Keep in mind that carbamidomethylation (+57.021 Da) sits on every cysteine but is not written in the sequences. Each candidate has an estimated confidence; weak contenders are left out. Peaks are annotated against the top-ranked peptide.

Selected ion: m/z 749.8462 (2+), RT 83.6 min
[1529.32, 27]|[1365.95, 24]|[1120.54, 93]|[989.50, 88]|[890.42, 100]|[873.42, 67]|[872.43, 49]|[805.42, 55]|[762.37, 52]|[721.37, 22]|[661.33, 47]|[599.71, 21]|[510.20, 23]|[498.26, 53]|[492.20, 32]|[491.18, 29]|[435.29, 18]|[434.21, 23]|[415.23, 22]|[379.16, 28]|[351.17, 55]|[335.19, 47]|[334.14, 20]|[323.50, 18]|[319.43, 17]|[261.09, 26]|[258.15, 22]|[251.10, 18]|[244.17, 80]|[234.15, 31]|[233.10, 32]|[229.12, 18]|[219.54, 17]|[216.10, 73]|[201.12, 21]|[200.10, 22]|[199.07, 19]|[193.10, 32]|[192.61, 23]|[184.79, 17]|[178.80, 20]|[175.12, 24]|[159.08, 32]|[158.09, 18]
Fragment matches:
234.15,y2
335.19,y3
498.26,y4
661.33,y5
762.37,y6
890.42,y7
989.50,y8
1120.54,y9
159.08,b2
216.10,b3
379.16,b4
510.20,b5
492.20,b5-H2O
351.17,a4
Leading candidate: TGGYMVQTYYTSK [almost certain]
Mods: none; Chemical formula: C67H99N15O22S; Calculated monoisotopic mass: 1497.6810 Da; Precursor mass error: -2.1 ppm; Protein's organism: Aquifex aeolicus; Precursor neutral mass: 1497.678 Da; Specificity: one end was not made by the enzyme; Residues the ladder does not order: T1-G2, S12-K13

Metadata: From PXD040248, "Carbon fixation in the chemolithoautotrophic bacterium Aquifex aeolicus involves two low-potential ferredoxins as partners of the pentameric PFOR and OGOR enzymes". Taxon: Aquifex aeolicus. Experimental condition: strain: VF5; material: cells; medium: SME mineral medium with thiosulfate under H2/CO2; time: late exponential phase; extract: total protein extract (5% SDS), S-Trap digestion. Proteolytic enzyme: trypsin. Fragmentation by HCD; spectra measured on Q Exactive.